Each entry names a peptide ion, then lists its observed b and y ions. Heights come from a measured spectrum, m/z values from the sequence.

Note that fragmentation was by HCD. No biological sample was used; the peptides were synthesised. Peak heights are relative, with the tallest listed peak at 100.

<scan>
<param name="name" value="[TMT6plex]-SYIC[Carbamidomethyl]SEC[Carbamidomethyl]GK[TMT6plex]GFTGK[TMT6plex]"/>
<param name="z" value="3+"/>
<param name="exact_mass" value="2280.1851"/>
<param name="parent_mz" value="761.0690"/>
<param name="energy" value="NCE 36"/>
<mzs>317.202 376.276 433.297 480.266 534.345 548.350 576.861 593.350 656.876 681.413 721.397 738.435 753.380 764.913 772.386 800.897 840.412 844.929 874.431 901.471 924.955 953.466 969.455 983.002 1129.486 1152.714 1186.507 1312.745 1528.819 1688.850</mzs>
<intensities>76 54 51 100 53 23 30 66 62 30 27 100 36 40 45 29 19 95 30 59 20 17 41 48 14 16 11 12 12 12</intensities>
<annotation>"b(1)" "y(1)" "y(2)" "b(2)" "y(3)" "y(6) 2+" "y(7) 2+" "b(3)" "y(8) 2+" "y(4)" "y(9) 2+" "y(5)" "b(4)" "y(10) 2+" "b(9) 2+" "b(10) 2+" "b(5)" "y(11) 2+" "b(11) 2+" "y(12) 2+" "b(12) 2+" "b(13) 2+" "b(6)" "y(13) 2+" "b(7)" "y(7)" "b(8)" "y(8)" "y(10)" "y(11)"</annotation>
</scan>

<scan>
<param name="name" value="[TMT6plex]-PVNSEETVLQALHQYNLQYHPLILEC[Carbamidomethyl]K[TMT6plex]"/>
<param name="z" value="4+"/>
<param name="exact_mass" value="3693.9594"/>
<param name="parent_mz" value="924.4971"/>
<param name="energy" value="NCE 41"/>
<mzs>376.276 426.291 536.306 540.334 627.366 665.349 756.409 778.433 824.449 885.452 888.478 891.517 986.499 1004.601 1027.031 1085.568 1101.654 1147.603 1198.652 1238.713 1326.710 1397.747</mzs>
<intensities>80 31 100 22 25 80 54 92 13 60 26 48 72 22 21 68 92 12 32 12 16 23</intensities>
<annotation>"y(1)" "b(2)" "y(2)" "b(3)" "b(4)" "y(3)" "b(5)" "y(4)" "b(13) 2+" "b(6)" "b(14) 2+" "y(5)" "b(7)" "y(6)" "b(16) 2+" "b(8)" "y(7)" "b(18) 2+" "b(9)" "y(8)" "b(10)" "b(11)"</annotation>
</scan>

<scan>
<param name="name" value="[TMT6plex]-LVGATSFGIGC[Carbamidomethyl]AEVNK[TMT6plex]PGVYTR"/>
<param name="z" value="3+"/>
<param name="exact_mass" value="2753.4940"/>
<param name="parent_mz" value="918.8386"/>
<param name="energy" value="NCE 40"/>
<mzs>175.119 276.167 343.254 439.230 442.323 499.344 525.319 538.298 570.381 582.340 595.320 631.875 671.429 692.373 696.396 731.914 758.461 811.930 840.440 896.982 905.529 925.493 962.551 999.027 1042.543 1049.630 1075.635 1132.656 1157.097 1163.673 1206.631 1262.742 1290.698 1292.687 1391.784 1462.822 1492.767 1622.852 1679.874 1849.979</mzs>
<intensities>37 8 100 10 39 33 8 5 40 7 7 15 34 91 7 3 43 4 15 4 17 11 68 4 4 14 20 5 4 24 5 20 6 6 13 9 5 7 15 5</intensities>
<annotation>"y(1)" "y(2)" "b(1)" "y(3)" "b(2)" "b(3)" "y(7) 2+" "y(4)" "b(4)" "y(8) 2+" "y(5)" "y(9) 2+" "b(5)" "y(6)" "y(10) 2+" "y(11) 2+" "b(6)" "y(12) 2+" "y(13) 2+" "y(14) 2+" "b(7)" "y(15) 2+" "b(8)" "y(16) 2+" "y(17) 2+" "y(7)" "b(9)" "b(10)" "y(20) 2+" "y(8)" "y(21) 2+" "y(9)" "b(21) 2+" "b(11)" "y(10)" "y(11)" "b(13)" "y(12)" "y(13)" "y(15)"</annotation>
</scan>

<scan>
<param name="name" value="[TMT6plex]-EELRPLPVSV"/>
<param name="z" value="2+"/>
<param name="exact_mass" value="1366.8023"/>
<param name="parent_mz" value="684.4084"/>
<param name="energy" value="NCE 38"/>
<mzs>118.086 205.118 304.187 359.213 401.239 427.750 484.292 488.255 514.324 532.819 582.353 601.339 611.376 625.869 757.441 767.477 854.493 880.561 967.577 1009.604 1163.699 1250.731</mzs>
<intensities>11 78 7 59 99 13 59 100 4 56 76 30 22 61 17 7 1 39 10 20 5 1</intensities>
<annotation>"y(1)" "y(2)" "y(3)" "b(1)" "y(4)" "b(5) 2+" "b(6) 2+" "b(2)" "y(5)" "b(7) 2+" "b(8) 2+" "b(3)" "y(6)" "b(9) 2+" "b(4)" "y(7)" "b(5)" "y(8)" "b(6)" "y(9)" "b(8)" "b(9)"</annotation>
</scan>

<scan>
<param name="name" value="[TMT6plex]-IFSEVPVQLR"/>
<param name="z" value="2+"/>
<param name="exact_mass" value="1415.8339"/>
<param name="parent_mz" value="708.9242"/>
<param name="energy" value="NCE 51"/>
<mzs>175.119 288.203 343.254 416.262 490.323 515.330 577.355 612.383 706.397 711.451 805.466 840.494 902.518 927.526 1074.594</mzs>
<intensities>75 11 65 5 42 2 50 16 100 10 17 2 1 2 2</intensities>
<annotation>"y(1)" "y(2)" "b(1)" "y(3)" "b(2)" "y(4)" "b(3)" "y(5)" "b(4)" "y(6)" "b(5)" "y(7)" "b(6)" "y(8)" "y(9)"</annotation>
</scan>

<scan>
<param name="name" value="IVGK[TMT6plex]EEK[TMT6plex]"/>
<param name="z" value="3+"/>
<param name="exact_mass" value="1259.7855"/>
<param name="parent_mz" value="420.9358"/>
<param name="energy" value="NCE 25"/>
<mzs>213.160 314.223 376.276 496.313 505.318 524.824 574.358 634.361</mzs>
<intensities>9 2 8 4 6 100 16 7</intensities>
<annotation>"b(2)" "b(4) 2+" "y(1)" "y(4) 2+" "y(2)" "y(5) 2+" "y(6) 2+" "y(3)"</annotation>
</scan>

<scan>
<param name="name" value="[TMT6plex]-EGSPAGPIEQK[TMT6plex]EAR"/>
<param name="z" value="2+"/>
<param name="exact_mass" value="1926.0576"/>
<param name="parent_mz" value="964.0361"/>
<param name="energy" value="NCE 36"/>
<mzs>175.119 246.156 359.213 416.234 503.266 628.862 671.356 712.907 728.378 756.423 784.933 841.462 860.515 876.980 989.558 1067.557 1195.616 1199.695 1256.716 1327.753 1424.806 1511.838 1568.859 1681.916 1752.953</mzs>
<intensities>34 33 58 34 100 15 28 38 29 8 35 12 35 12 17 27 8 28 38 13 84 9 43 11 11</intensities>
<annotation>"y(1)" "y(2)" "b(1)" "b(2)" "b(3)" "y(9) 2+" "b(5)" "y(11) 2+" "b(6)" "y(12) 2+" "y(13) 2+" "b(12) 2+" "y(5)" "b(13) 2+" "y(6)" "b(9)" "b(10)" "y(8)" "y(9)" "y(10)" "y(11)" "y(12)" "y(13)" "b(12)" "b(13)"</annotation>
</scan>

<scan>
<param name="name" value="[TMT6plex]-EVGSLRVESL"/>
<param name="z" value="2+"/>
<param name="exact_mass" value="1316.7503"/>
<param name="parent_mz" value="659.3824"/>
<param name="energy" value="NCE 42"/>
<mzs>132.102 219.134 348.177 359.213 436.264 458.281 485.798 515.303 550.319 593.835 602.335 603.346 715.419 716.430 803.462 860.484 959.552</mzs>
<intensities>12 21 2 59 30 22 3 22 19 9 61 100 17 11 3 11 21</intensities>
<annotation>"y(1)" "y(2)" "y(3)" "b(1)" "b(6) 2+" "b(2)" "b(7) 2+" "b(3)" "b(8) 2+" "b(9) 2+" "b(4)" "y(5)" "b(5)" "y(6)" "y(7)" "y(8)" "y(9)"</annotation>
</scan>

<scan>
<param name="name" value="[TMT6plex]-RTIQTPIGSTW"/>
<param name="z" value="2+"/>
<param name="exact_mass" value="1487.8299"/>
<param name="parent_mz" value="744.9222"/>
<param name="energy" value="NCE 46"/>
<mzs>205.097 306.145 386.271 415.258 463.785 487.319 520.327 548.837 600.403 728.462 829.509 926.562 1096.668</mzs>
<intensities>100 41 47 29 40 19 18 13 60 53 26 6 7</intensities>
<annotation>"y(1)" "y(2)" "b(1)" "b(5) 2+" "b(6) 2+" "b(2)" "b(7) 2+" "b(8) 2+" "b(3)" "b(4)" "b(5)" "b(6)" "b(8)"</annotation>
</scan>

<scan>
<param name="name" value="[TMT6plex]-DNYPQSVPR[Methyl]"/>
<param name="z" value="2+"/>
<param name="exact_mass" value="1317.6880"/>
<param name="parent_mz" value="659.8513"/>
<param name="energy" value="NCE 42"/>
<mzs>189.135 286.187 345.197 349.203 385.256 459.240 472.288 600.346 622.303 697.399 719.356 847.415 860.462 934.447 974.505 1033.515</mzs>
<intensities>40 40 62 2 6 65 8 3 100 27 4 14 6 18 20 5</intensities>
<annotation>"y(1)" "y(2)" "b(1)" "y(6) 2+" "y(3)" "b(2)" "y(4)" "y(5)" "b(3)" "y(6)" "b(4)" "b(5)" "y(7)" "b(6)" "y(8)" "b(7)"</annotation>
</scan>

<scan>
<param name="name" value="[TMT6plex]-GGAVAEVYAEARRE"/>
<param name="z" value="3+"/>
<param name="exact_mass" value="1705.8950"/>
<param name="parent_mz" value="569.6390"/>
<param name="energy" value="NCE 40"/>
<mzs>148.060 266.154 287.192 304.162 330.675 344.213 366.193 415.250 447.725 497.259 514.319 531.300 561.781 585.356 597.299 646.833 660.342 702.378 710.863 714.398 731.379 813.467 894.443 993.511 1047.567 1193.591</mzs>
<intensities>3 26 4 8 1 5 5 44 8 26 62 7 2 64 5 4 3 6 14 100 5 20 6 3 3 2</intensities>
<annotation>"y(1)" "y(4) 2+" "b(1)" "y(2)" "y(5) 2+" "b(2)" "y(6) 2+" "b(3)" "y(7) 2+" "y(8) 2+" "b(4)" "y(4)" "y(9) 2+" "b(5)" "y(10) 2+" "y(11) 2+" "y(5)" "b(12) 2+" "y(13) 2+" "b(6)" "y(6)" "b(7)" "y(7)" "y(8)" "b(9)" "y(10)"</annotation>
</scan>

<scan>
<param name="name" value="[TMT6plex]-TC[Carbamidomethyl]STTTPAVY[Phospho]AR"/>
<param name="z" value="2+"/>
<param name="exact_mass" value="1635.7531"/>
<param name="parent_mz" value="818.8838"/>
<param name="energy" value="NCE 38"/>
<mzs>175.119 246.156 331.218 489.186 491.249 578.281 588.254 659.291 679.328 756.344 780.376 857.392 881.424 958.439 1049.513 1059.487 1146.519 1148.582 1306.550 1391.612 1462.649</mzs>
<intensities>88 18 43 23 29 27 14 12 30 100 45 21 68 19 34 13 17 14 13 6 13</intensities>
<annotation>"y(1)" "y(2)" "b(1)" "y(3)" "b(2)" "b(3)" "y(4)" "y(5)" "b(4)" "y(6)" "b(5)" "y(7)" "b(6)" "y(8)" "b(8)" "y(9)" "y(10)" "b(9)" "y(11)" "b(10)" "b(11)"</annotation>
</scan>